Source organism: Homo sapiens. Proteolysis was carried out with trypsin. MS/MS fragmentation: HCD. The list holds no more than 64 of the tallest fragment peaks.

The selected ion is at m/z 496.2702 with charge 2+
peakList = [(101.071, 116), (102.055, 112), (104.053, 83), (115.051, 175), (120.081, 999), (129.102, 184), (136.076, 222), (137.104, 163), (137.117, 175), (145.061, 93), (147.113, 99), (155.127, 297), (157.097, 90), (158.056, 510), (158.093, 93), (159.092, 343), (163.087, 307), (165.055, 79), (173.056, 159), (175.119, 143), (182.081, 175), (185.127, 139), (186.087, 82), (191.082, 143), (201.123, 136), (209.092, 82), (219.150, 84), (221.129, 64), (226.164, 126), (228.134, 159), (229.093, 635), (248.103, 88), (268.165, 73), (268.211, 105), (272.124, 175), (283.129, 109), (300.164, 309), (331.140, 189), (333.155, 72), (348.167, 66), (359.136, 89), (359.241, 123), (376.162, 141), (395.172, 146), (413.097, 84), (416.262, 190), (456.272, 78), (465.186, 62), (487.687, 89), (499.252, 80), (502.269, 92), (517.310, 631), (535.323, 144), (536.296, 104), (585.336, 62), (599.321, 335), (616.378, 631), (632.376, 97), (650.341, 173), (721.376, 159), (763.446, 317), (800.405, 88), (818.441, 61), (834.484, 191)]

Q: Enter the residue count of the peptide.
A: A total of 9 residues.

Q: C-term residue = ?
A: R = arginine.

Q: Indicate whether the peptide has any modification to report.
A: Yes. Modification list: carbamylation on the N-terminus.

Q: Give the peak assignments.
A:
175.119	y1
359.241	y3
416.262	y4
517.310	y5
616.378	y6
763.446	y7
834.484	y8
158.056	b1
229.093	b2
376.162	b3
158.093	y1-NH3
359.136	b3-NH3
348.167	a3
185.127	int. IA
201.123	int. VT
120.081	immonium F

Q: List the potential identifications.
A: [+43.0058]-NAFVTGIAR [0.99]

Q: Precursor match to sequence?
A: The theoretical value, m/z 496.2696, yields a relative error of +1.2 ppm.